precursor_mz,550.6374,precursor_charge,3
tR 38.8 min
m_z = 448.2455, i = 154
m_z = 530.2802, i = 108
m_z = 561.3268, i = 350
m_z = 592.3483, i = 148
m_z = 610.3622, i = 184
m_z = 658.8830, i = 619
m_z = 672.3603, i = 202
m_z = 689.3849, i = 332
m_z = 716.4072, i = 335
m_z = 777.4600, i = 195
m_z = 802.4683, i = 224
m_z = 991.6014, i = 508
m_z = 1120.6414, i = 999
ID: AFDPVETIK(cam)QGFIK 90%
Modifications: carbamidomethylation on K9
Chemical formula: C77H120N18O22
Precursor mass error: +4.8 ppm
Matched intensity: 69%
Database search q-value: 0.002
Residues the ladder does not order: A1-F2, T7-I8, Q10-K14
Identified fragments:
m_z = 448.2455, i = 154, assignment = ?
m_z = 530.2802, i = 108, assignment = ?
m_z = 561.3268, i = 350, assignment = ?
m_z = 592.3483, i = 148, assignment = y5
m_z = 610.3622, i = 184, assignment = y10++
m_z = 658.8830, i = 619, assignment = y11++
m_z = 672.3603, i = 202, assignment = ?
m_z = 689.3849, i = 332, assignment = ?
m_z = 716.4072, i = 335, assignment = y12++
m_z = 777.4600, i = 195, assignment = y6
m_z = 802.4683, i = 224, assignment = ?
m_z = 991.6014, i = 508, assignment = y8
m_z = 1120.6414, i = 999, assignment = y9

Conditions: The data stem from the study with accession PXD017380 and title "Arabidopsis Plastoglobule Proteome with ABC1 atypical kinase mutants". The sample was sourced from Arabidopsis thaliana. Experimental condition: strain: Col-0; time: 2.5 weeks growth; medium: soil, 16 hour photoperiod. Proteins were subjected to digestion with trypsin. Measured on Q Exactive.